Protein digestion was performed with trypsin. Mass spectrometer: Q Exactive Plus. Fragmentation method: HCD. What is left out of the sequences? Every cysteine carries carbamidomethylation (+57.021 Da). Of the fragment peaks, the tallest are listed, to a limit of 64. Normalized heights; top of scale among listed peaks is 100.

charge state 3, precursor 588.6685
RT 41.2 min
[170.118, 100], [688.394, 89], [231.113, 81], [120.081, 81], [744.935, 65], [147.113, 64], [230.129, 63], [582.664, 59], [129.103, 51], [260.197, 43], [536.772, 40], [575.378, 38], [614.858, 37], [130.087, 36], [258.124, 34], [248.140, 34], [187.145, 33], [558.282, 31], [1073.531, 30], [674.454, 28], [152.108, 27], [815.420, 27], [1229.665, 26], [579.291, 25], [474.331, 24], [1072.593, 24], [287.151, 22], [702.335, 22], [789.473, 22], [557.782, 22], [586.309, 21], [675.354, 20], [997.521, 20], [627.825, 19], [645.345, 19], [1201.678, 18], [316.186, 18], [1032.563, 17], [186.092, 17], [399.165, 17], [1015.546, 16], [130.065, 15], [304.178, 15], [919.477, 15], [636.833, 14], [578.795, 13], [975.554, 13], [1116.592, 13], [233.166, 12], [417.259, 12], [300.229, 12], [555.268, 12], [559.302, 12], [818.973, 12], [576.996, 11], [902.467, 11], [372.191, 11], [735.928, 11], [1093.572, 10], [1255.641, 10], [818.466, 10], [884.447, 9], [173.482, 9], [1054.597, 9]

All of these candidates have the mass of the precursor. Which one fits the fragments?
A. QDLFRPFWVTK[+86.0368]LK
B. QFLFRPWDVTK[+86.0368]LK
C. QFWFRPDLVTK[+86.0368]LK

B.

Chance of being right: 90%
Interpreted peaks: 120.081 = imm(F) | 129.103 = y1-18 | 130.087 = y1-17 | 147.113 = y1 | 248.140 = a2 | 258.124 = b2-18 | 260.197 = y2 | 304.178 = int FR | 316.186 = int TK[+86.0368] | 372.191 = b3-17 | 399.165 = int PWD | 417.259 = int LFR | 474.331 = y3 | 536.772 = b8-18(2+) | 555.268 = int RPWD | 575.378 = y4 | 582.664 = precursor-18(3+) | 586.309 = b9-18(2+) | 614.858 = y9(2+) | 636.833 = b10-18(2+) | 674.454 = y5 | 688.394 = y10(2+) | 735.928 = y11-18(2+) | 744.935 = y11(2+) | 789.473 = y6 | 818.466 = y12(2+) | 818.973 = y12(2+) isotope | 975.554 = y7 | 1054.597 = y8-18 | 1073.531 = b8-17